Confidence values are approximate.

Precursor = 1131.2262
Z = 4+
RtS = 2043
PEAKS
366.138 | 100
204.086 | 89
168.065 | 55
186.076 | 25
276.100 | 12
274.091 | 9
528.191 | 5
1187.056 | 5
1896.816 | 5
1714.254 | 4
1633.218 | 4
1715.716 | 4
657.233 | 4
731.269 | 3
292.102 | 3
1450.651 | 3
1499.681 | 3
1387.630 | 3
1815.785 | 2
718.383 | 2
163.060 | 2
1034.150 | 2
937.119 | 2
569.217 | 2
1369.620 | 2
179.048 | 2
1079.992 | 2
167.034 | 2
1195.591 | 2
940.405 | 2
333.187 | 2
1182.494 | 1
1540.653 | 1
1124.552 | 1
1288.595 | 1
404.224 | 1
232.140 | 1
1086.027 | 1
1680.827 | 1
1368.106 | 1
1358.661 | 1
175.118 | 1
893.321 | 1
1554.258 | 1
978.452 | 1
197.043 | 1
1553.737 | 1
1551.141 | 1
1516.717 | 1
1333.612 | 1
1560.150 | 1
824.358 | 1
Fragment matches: 175.118 is y1 +R, 232.140 is y2 +G, 333.187 is y3 +T, 404.224 is y4 +A, 718.383 is y7 +SNL, 1124.552 is y10 +C[+57.0215]FV, 1195.591 is y11 +A, 1358.661 is y12 +Y, 1516.717 is y14 +GT, 978.452 is y18 2+, 1499.681 is y14-NH3, 168.065 is HexNAc-2H2O, 186.076 is HexNAc-H2O, 204.086 is HexNAc, 274.091 is NeuAc-H2O, 292.102 is NeuAc, 366.138 is HexHexNAc, 528.191 is Hex2HexNAc, 657.233 is HexHexNAcNeuAc, 1187.056 is Y1 2+, 1288.595 is Y2 2+, 1369.620 is Y3 2+, 1450.651 is Y4 2+
Proposed peptide: ITPNNNGTYAC[+57.0215]FVSNLATGR plus an N-glycan near 2352 Da; its composition is open
Match probability: 90%
Also possible: none close
Precursor neutral mass: 4520.876 Da

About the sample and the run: Digestion enzyme: trypsin. The peptide ions were fragmented by HCD.